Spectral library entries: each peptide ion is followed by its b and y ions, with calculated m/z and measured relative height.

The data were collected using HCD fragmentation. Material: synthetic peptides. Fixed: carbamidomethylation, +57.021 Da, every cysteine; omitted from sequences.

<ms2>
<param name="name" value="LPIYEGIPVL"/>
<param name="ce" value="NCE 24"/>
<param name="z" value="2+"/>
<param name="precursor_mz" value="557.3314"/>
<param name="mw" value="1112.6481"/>
<ions>
<peak mz="132.102" intensity="27" annotation="y1+"/>
<peak mz="231.170" intensity="1" annotation="y2+"/>
<peak mz="328.223" intensity="47" annotation="y3+"/>
<peak mz="616.334" intensity="3" annotation="b5+"/>
<peak mz="673.356" intensity="21" annotation="b6+"/>
<peak mz="786.440" intensity="100" annotation="b7+"/>
<peak mz="883.492" intensity="3" annotation="b8+"/>
<peak mz="982.561" intensity="33" annotation="b9+"/>
</ions>
</ms2>

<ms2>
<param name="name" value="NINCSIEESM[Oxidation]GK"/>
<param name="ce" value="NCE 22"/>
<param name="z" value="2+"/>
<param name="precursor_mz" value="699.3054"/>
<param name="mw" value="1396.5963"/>
<ions>
<peak mz="147.113" intensity="1" annotation="y1+"/>
<peak mz="204.134" intensity="7" annotation="y2+"/>
<peak mz="228.134" intensity="55" annotation="b2+"/>
<peak mz="342.177" intensity="12" annotation="b3+"/>
<peak mz="351.170" intensity="4" annotation="y3+"/>
<peak mz="438.202" intensity="14" annotation="y4+"/>
<peak mz="502.208" intensity="13" annotation="b4+"/>
<peak mz="528.720" intensity="3" annotation="y9++"/>
<peak mz="567.244" intensity="14" annotation="y5+"/>
<peak mz="585.742" intensity="51" annotation="y10++"/>
<peak mz="589.240" intensity="5" annotation="b5+"/>
<peak mz="642.284" intensity="13" annotation="y11++"/>
<peak mz="696.287" intensity="33" annotation="y6+"/>
<peak mz="702.324" intensity="7" annotation="b6+"/>
<peak mz="809.371" intensity="14" annotation="y7+"/>
<peak mz="831.367" intensity="5" annotation="b7+"/>
<peak mz="896.403" intensity="30" annotation="y8+"/>
<peak mz="960.409" intensity="3" annotation="b8+"/>
<peak mz="1047.441" intensity="1" annotation="b9+"/>
<peak mz="1056.434" intensity="30" annotation="y9+"/>
<peak mz="1170.477" intensity="100" annotation="y10+"/>
<peak mz="1194.477" intensity="1" annotation="b10+"/>
</ions>
</ms2>

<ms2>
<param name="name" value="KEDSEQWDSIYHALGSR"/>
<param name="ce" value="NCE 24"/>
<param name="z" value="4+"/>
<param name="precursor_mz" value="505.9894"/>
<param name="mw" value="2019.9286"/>
<ions>
<peak mz="175.119" intensity="2" annotation="y1+"/>
<peak mz="258.145" intensity="2" annotation="b2+"/>
<peak mz="319.172" intensity="4" annotation="y3+"/>
<peak mz="320.680" intensity="4" annotation="y6++"/>
<peak mz="335.182" intensity="2" annotation="y9+++"/>
<peak mz="359.156" intensity="6" annotation="b6++"/>
<peak mz="373.172" intensity="5" annotation="b3+"/>
<peak mz="402.212" intensity="21" annotation="y7++"/>
<peak mz="432.257" intensity="3" annotation="y4+"/>
<peak mz="435.551" intensity="9" annotation="y11+++"/>
<peak mz="452.196" intensity="2" annotation="b7++"/>
<peak mz="458.754" intensity="8" annotation="y8++"/>
<peak mz="460.204" intensity="6" annotation="b4+"/>
<peak mz="478.237" intensity="3" annotation="y12+++"/>
<peak mz="502.270" intensity="66" annotation="y9++"/>
<peak mz="503.294" intensity="13" annotation="y5+"/>
<peak mz="509.709" intensity="3" annotation="b8++"/>
<peak mz="553.225" intensity="2" annotation="b9++"/>
<peak mz="559.783" intensity="100" annotation="y10++"/>
<peak mz="589.246" intensity="29" annotation="b5+"/>
<peak mz="616.280" intensity="1" annotation="b16+++"/>
<peak mz="640.353" intensity="7" annotation="y6+"/>
<peak mz="652.823" intensity="72" annotation="y11++"/>
<peak mz="716.852" intensity="4" annotation="y12++"/>
<peak mz="717.305" intensity="37" annotation="b6+"/>
<peak mz="803.416" intensity="8" annotation="y7+"/>
</ions>
</ms2>

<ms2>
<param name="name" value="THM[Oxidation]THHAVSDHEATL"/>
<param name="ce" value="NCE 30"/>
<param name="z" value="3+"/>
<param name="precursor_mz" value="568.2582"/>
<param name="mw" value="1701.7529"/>
<ions>
<peak mz="132.102" intensity="29" annotation="y1+"/>
<peak mz="233.150" intensity="96" annotation="y2+"/>
<peak mz="239.114" intensity="100" annotation="b2+"/>
<peak mz="304.187" intensity="19" annotation="y3+"/>
<peak mz="381.161" intensity="96" annotation="b6++"/>
<peak mz="416.680" intensity="63" annotation="b7++"/>
<peak mz="466.214" intensity="25" annotation="b8++"/>
<peak mz="540.259" intensity="21" annotation="y10++"/>
<peak mz="567.243" intensity="46" annotation="b10++"/>
<peak mz="570.288" intensity="19" annotation="y5+"/>
<peak mz="624.256" intensity="26" annotation="b5+"/>
<peak mz="635.773" intensity="91" annotation="b11++"/>
<peak mz="700.294" intensity="84" annotation="b12++"/>
<peak mz="732.830" intensity="49" annotation="y13++"/>
<peak mz="735.813" intensity="45" annotation="b13++"/>
<peak mz="772.347" intensity="33" annotation="y7+"/>
<peak mz="871.416" intensity="25" annotation="y8+"/>
<peak mz="942.453" intensity="36" annotation="y9+"/>
</ions>
</ms2>

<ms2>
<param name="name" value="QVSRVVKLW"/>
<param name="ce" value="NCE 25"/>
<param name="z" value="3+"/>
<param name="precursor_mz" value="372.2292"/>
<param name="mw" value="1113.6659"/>
<ions>
<peak mz="205.097" intensity="32" annotation="y1+"/>
<peak mz="273.176" intensity="1" annotation="y4++"/>
<peak mz="318.181" intensity="19" annotation="y2+"/>
<peak mz="399.253" intensity="2" annotation="b7++"/>
<peak mz="400.761" intensity="23" annotation="y6++"/>
<peak mz="444.277" intensity="100" annotation="y7++"/>
<peak mz="446.276" intensity="25" annotation="y3+"/>
<peak mz="455.795" intensity="26" annotation="b8++"/>
<peak mz="493.811" intensity="23" annotation="y8++"/>
<peak mz="545.345" intensity="14" annotation="y4+"/>
<peak mz="644.413" intensity="4" annotation="y5+"/>
<peak mz="669.404" intensity="5" annotation="b6+"/>
</ions>
</ms2>

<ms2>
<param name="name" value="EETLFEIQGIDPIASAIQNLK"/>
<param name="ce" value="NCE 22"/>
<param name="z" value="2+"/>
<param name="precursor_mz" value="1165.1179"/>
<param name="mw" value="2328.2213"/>
<ions>
<peak mz="147.113" intensity="14" annotation="y1+"/>
<peak mz="260.197" intensity="13" annotation="y2+"/>
<peak mz="360.140" intensity="14" annotation="b3+"/>
<peak mz="374.240" intensity="22" annotation="y3+"/>
<peak mz="473.224" intensity="25" annotation="b4+"/>
<peak mz="502.298" intensity="50" annotation="y4+"/>
<peak mz="615.382" intensity="19" annotation="y5+"/>
<peak mz="620.293" intensity="22" annotation="b5+"/>
<peak mz="686.420" intensity="14" annotation="y6+"/>
<peak mz="773.452" intensity="34" annotation="y7+"/>
<peak mz="844.489" intensity="39" annotation="y8+"/>
<peak mz="855.475" intensity="12" annotation="y16++"/>
<peak mz="862.419" intensity="91" annotation="b7+"/>
<peak mz="1047.499" intensity="26" annotation="b9+"/>
<peak mz="1054.625" intensity="64" annotation="y10+"/>
<peak mz="1160.583" intensity="49" annotation="b10+"/>
<peak mz="1169.652" intensity="100" annotation="y11+"/>
<peak mz="1275.610" intensity="22" annotation="b11+"/>
<peak mz="1282.737" intensity="12" annotation="y12+"/>
<peak mz="1339.758" intensity="75" annotation="y13+"/>
<peak mz="1467.817" intensity="36" annotation="y14+"/>
<peak mz="1580.901" intensity="12" annotation="y15+"/>
<peak mz="1709.943" intensity="24" annotation="y16+"/>
</ions>
</ms2>

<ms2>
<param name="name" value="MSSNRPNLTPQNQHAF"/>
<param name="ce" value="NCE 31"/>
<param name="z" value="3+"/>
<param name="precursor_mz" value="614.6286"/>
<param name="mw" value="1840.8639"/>
<ions>
<peak mz="166.086" intensity="7" annotation="y1+"/>
<peak mz="219.080" intensity="18" annotation="b2+"/>
<peak mz="237.123" intensity="6" annotation="y2+"/>
<peak mz="374.182" intensity="19" annotation="y3+"/>
<peak mz="394.179" intensity="9" annotation="b7++"/>
<peak mz="421.201" intensity="37" annotation="y7++"/>
<peak mz="450.721" intensity="14" annotation="b8++"/>
<peak mz="471.725" intensity="4" annotation="y8++"/>
<peak mz="501.245" intensity="15" annotation="b9++"/>
<peak mz="502.241" intensity="4" annotation="y4+"/>
<peak mz="576.256" intensity="9" annotation="b5+"/>
<peak mz="616.284" intensity="16" annotation="y5+"/>
<peak mz="744.342" intensity="5" annotation="y6+"/>
<peak mz="787.352" intensity="20" annotation="b7+"/>
<peak mz="803.381" intensity="5" annotation="b14++"/>
<peak mz="812.403" intensity="30" annotation="y14++"/>
<peak mz="841.395" intensity="100" annotation="y7+"/>
<peak mz="855.919" intensity="55" annotation="y15++"/>
<peak mz="900.436" intensity="19" annotation="b8+"/>
<peak mz="942.443" intensity="7" annotation="y8+"/>
<peak mz="1001.483" intensity="23" annotation="b9+"/>
</ions>
</ms2>

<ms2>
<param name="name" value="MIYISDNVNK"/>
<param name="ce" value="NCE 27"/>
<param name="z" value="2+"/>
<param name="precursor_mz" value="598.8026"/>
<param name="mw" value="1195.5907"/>
<ions>
<peak mz="147.113" intensity="1" annotation="y1+"/>
<peak mz="245.132" intensity="35" annotation="b2+"/>
<peak mz="261.156" intensity="5" annotation="y2+"/>
<peak mz="360.224" intensity="1" annotation="y3+"/>
<peak mz="395.209" intensity="1" annotation="y7++"/>
<peak mz="408.195" intensity="18" annotation="b3+"/>
<peak mz="474.267" intensity="5" annotation="y4+"/>
<peak mz="476.740" intensity="4" annotation="y8++"/>
<peak mz="521.279" intensity="1" annotation="b4+"/>
<peak mz="533.282" intensity="1" annotation="y9++"/>
<peak mz="589.294" intensity="5" annotation="y5+"/>
<peak mz="608.311" intensity="1" annotation="b5+"/>
<peak mz="676.326" intensity="48" annotation="y6+"/>
<peak mz="789.410" intensity="31" annotation="y7+"/>
<peak mz="837.381" intensity="1" annotation="b7+"/>
<peak mz="936.450" intensity="1" annotation="b8+"/>
<peak mz="952.473" intensity="100" annotation="y8+"/>
<peak mz="1065.557" intensity="8" annotation="y9+"/>
</ions>
</ms2>